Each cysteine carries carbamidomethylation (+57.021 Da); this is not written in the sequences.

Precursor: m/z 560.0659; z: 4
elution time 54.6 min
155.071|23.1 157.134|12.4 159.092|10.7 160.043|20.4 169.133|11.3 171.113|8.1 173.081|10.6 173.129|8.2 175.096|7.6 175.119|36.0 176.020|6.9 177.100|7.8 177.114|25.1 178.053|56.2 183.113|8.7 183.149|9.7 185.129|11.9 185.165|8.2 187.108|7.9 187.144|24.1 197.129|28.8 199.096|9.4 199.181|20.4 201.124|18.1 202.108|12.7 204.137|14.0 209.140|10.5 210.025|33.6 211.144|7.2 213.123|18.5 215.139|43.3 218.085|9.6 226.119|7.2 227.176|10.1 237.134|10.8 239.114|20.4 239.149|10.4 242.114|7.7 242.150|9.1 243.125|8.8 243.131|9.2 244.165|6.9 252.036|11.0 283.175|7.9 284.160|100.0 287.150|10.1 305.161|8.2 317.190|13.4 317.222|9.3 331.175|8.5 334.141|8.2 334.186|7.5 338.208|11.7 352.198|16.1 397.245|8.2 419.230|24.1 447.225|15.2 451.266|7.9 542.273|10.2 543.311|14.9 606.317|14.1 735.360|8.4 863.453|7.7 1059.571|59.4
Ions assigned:
175.119  y1 +R
606.317  y4 +FHF
735.360  y5 +E
863.453  y6 +K
1059.571  y8 +PV
243.131  b2 +EL
305.161  y2-NH3
338.208  b3-H2O
215.139  a2
Best hit: ELLASTILTHVPVKEFHFR
Est. probability: 0.90
Mods: none | Molecular formula: C105H165N27O27 | Matched intensity: 19% | Cleavages seen: 6 of 18 | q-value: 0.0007 | Source protein: DNA-directed RNA polymerase subunit beta (polr3b.S, A0A1L8GQY4) | Measured neutral mass: 2236.234 Da

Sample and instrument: Source organism: Xenopus laevis. Conditions of this sample: material: oocyte lysate, cross-linked, size-exclusion void-volume fractions; time: stage II oocyte. Cleavage enzyme: trypsin. Tandem mass spectra were obtained on Q Exactive.